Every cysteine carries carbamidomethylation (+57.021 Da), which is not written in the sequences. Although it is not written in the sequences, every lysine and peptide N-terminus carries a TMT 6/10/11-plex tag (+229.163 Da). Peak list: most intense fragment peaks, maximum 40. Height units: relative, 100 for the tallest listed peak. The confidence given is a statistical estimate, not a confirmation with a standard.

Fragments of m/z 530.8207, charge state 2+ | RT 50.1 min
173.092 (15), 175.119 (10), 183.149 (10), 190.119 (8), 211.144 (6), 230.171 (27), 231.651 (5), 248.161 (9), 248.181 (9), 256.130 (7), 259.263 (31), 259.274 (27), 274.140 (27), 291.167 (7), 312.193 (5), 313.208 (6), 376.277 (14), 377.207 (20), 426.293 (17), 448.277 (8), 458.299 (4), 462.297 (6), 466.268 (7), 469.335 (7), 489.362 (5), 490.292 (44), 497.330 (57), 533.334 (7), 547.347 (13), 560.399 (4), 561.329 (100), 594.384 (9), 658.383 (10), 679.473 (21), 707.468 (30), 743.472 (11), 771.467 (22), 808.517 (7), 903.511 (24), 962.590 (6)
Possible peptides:
1) AFVPLER: 0.90
Mods: only the fixed ones
Calculated monoisotopic mass: 1059.6280 Da
Bond coverage: 3 of 6
Protein: Putative sporulation-specific glycosylase YdhD (ydhD, O05495)
Protein's organism: Bacillus subtilis
Observed mass: 1059.627 Da
Residues whose order the peaks leave open: A1-F2, P4-E6
Peak annotations:
y1	175.12
cleaved tag	230.17
b2	448.28
b3	547.35

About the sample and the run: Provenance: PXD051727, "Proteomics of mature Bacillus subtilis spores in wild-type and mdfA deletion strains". Organism: Bacillus subtilis PY79. The sample: strain: PY79; material: mature spores; extract: high pH reversed-phase peptide fraction; fraction: 4. The digest was prepared with trypsin. Instrument for these spectra: Orbitrap Fusion.